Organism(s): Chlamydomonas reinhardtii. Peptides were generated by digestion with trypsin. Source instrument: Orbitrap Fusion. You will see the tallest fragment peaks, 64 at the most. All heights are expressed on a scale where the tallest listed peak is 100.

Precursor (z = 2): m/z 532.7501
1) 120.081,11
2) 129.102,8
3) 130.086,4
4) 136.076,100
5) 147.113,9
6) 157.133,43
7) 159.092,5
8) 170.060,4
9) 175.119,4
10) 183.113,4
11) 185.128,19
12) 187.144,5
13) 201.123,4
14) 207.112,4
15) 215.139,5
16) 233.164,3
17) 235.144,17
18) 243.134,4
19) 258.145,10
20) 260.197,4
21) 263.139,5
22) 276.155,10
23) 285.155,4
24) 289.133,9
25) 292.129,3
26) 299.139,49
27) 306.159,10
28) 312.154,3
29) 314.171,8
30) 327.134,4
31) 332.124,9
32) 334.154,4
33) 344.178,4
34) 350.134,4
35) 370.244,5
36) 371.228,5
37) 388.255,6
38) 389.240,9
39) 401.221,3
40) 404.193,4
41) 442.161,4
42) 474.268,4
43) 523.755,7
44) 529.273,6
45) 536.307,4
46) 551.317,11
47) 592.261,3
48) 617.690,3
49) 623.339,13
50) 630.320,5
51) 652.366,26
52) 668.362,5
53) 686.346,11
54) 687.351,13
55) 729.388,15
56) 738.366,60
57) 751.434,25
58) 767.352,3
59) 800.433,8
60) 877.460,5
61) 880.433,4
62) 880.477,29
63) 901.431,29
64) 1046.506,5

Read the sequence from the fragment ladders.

In neutral form, the 2+ precursor at m/z 532.7501 has a mass of 1063.486 Da.

Stepping through the y ions from the C-terminus, beginning from water plus a proton (19.018):
y1 147.113: +128.095 = K
y2 276.155: +129.042 = E
y3 389.240: +113.085 = L/I
y4 536.307: +147.067 = F
y5 623.339: +87.032 = S
y6 738.366: +115.027 = D
y7 901.431: +163.065 = Y
MH+ - last y ion: 163.06 = Y

b series (read from the N-terminus; start 1.007, a proton):
b2 327.134: +326.127 = possibly Y + Y
b3 442.161: +115.027 = D

The peptide that matches is YYDSFLEK, with a calculated mass of 1063.486 Da. Note that the steps do not separate L from I.

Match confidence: near certain, 99%
Peak labels: 120.081 [immonium F], 129.102 [y(1)-H2O], 130.086 [y(1)-NH3], 136.076 [immonium Y], 147.113 [y(1)], 215.139 [int(LE-CO)], 243.134 [int(LE)], 258.145 [y(2)-H2O], 276.155 [y(2)], 299.139 [a(2)], 327.134 [b(2)], 332.124 [int(DSF-H2O)], 350.134 [int(DSF)], 371.228 [y(3)-H2O], 389.240 [y(3)], 442.161 [b(3)], 536.307 [y(4)], 623.339 [y(5)], 738.366 [y(6)], 901.431 [y(7)]
Looks chimeric with: ALEVTYQLK [z=2] - 185.128 [b(2)], 260.197 [y(2)], 314.171 [b(3)], 388.255 [y(3)], 551.317 [y(4)], 652.366 [y(5)], 751.434 [y(6)], 880.477 [y(7)]